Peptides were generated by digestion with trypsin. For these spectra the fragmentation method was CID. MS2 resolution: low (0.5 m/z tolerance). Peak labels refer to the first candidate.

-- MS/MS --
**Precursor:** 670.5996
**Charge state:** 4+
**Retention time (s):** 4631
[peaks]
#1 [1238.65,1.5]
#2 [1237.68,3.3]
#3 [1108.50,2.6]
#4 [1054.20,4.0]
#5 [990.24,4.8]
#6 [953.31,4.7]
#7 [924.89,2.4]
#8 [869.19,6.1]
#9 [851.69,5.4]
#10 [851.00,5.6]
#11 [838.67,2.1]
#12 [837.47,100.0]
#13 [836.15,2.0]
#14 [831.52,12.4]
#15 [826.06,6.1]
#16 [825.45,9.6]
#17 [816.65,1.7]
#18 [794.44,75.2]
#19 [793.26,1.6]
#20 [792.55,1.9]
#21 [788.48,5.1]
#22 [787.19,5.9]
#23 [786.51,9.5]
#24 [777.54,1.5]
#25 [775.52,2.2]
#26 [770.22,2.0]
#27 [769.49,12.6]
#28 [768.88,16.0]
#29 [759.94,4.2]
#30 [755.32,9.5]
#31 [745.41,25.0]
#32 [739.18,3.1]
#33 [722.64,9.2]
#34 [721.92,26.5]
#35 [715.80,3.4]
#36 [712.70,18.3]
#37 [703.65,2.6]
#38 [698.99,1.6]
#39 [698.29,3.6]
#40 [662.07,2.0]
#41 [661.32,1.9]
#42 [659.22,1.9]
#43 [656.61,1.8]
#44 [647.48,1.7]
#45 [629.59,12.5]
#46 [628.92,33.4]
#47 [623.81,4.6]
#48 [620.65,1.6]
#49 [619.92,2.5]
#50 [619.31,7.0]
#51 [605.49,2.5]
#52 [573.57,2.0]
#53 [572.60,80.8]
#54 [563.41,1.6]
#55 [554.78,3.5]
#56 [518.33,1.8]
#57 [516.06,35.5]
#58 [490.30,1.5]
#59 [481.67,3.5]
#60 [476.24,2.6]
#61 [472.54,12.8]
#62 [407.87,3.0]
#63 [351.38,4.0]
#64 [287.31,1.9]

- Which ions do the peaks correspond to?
  351.38 y5^2+
472.54 y7^2+ +EL
516.06 y8^2+ +S
572.60 y9^2+ +L
628.92 y10^2+ +L
721.92 y11^2+ +W
786.51 y12^2+ +E
851.00 y13^2+ +E
953.31 y15^2+ +GF
745.41 y18^3+ +AEK
794.44 y19^3+ +F
837.47 y20^3+ +E
775.52 b7
1108.50 b10 +GFE
554.78 b10^2+
1237.68 b11 +E
712.70 b12^2+ +W
768.88 b13^2+ +L
825.45 b14^2+ +L
990.24 b17^2+ +SEL
1054.20 b18^2+ +Q
755.32 b19^3+ +R
759.94 b13-H2O^2+
1238.65 b11 13C

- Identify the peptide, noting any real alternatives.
  GLEFAEKGFEEWLLSELQRLER
Confidence: almost certain, 99%

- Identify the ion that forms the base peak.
  At m/z 837.47 the ion is y20^3+, which denotes the last 20 residues (EFAEKGFEEWLLSELQRLER), charge 3+.

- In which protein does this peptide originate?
  Alpha-actinin, sarcomeric (CGI_10003110, K1RH58), residues 359 to 380.

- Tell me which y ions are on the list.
  y5, y7, y8, y9, y10, y11, y12, y13, y15, y18, y19 and y20.

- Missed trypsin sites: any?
  It contains 2, located after K7 and R19.